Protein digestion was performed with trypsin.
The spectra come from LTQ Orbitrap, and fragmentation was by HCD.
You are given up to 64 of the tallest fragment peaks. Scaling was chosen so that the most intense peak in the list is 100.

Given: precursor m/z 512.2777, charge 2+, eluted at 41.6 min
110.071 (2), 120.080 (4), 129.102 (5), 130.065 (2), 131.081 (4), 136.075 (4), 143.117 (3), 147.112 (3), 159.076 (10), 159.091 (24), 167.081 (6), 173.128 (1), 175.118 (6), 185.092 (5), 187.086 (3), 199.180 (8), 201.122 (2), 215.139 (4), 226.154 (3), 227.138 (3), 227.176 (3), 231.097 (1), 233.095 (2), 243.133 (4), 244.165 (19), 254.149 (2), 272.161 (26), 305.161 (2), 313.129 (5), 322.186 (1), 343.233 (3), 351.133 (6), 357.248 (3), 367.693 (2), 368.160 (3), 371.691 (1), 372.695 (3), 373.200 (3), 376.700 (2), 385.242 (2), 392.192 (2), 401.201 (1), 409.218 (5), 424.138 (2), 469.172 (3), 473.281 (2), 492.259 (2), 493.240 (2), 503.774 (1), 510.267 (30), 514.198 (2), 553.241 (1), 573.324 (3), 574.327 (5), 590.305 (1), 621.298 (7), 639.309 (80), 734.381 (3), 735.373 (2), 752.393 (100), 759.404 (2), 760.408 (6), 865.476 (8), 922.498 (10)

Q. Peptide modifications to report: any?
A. No, none to report.

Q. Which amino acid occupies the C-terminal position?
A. R, arginine.

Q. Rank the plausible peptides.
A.
- TGIIETSFR - 99%

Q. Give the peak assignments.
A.
y6 752.393
y5 639.309
y4 510.267
b3 272.161
a3 244.165
b2 159.076
y8 922.498
y7 865.476
int(II-CO) 199.180
y5-H2O 621.298
y1 175.118
y3 409.218
immonium F 120.080
int(IE-CO) 215.139
int(IE) 243.133
a2 131.081
y6-H2O 734.381
int(II) 227.176
a4 357.248
y6++ 376.700
b3-H2O 254.149
y2-NH3 305.161
b4 385.242
y3-NH3 392.192
y4-NH3 493.240
y6-H2O++ 367.693
y4-H2O 492.259
int(ET) 231.097
y2 322.186